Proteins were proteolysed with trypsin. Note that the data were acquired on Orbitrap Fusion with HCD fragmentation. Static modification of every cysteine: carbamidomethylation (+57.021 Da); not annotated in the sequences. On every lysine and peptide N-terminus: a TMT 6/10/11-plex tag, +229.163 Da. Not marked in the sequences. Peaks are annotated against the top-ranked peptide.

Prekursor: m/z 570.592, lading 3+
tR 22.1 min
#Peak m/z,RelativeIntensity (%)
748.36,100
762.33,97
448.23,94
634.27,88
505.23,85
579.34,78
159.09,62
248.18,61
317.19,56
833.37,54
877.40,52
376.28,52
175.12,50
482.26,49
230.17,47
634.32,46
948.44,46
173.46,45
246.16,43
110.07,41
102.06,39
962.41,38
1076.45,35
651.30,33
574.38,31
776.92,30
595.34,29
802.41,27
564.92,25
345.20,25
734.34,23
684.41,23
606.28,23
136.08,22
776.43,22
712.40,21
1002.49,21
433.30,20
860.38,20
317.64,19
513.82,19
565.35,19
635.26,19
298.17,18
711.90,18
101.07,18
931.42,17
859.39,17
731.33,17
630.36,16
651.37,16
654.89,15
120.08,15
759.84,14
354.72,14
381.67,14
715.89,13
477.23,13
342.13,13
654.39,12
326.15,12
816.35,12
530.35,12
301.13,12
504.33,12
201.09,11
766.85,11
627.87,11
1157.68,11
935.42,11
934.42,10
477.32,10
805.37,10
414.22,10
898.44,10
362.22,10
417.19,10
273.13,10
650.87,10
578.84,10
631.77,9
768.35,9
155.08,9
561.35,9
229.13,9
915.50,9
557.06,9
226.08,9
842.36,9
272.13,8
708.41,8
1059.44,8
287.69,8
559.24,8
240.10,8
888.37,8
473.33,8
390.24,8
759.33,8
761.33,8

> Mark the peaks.
175.12: y(1) +R; 246.16: y(2) +A; 317.19: y(3) +A; 448.23: y(4) +M; 634.32: y(5) +W; 748.36: y(6) +N; 877.40: y(7) +E; 948.44: y(8) +A; 345.20: b(1) +D; 505.23: b(2) +C; 634.27: b(3) +E; 762.33: b(4) +Q; 833.37: b(5) +A; 962.41: b(6) +E; 1076.45: b(7) +N; 229.13: y(2)-NH3; 731.33: y(6)-NH3; 859.39: y(7)-H2O; 860.38: y(7)-NH3; 816.35: b(5)-NH3; 477.23: a(2); 606.28: a(3); 734.34: a(4); 805.37: a(5); 934.42: a(6); 564.92: precursor-NH3³⁺; 201.09: AE internal; 273.13: NW-CO internal; 301.13: NW internal; 101.07: imm. Q; 102.06: imm. E; 159.09: imm. W; 230.17: cleaved tag; 935.42: a(6)+i

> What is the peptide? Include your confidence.
DCEQAENWMAAR, almost certain, 99%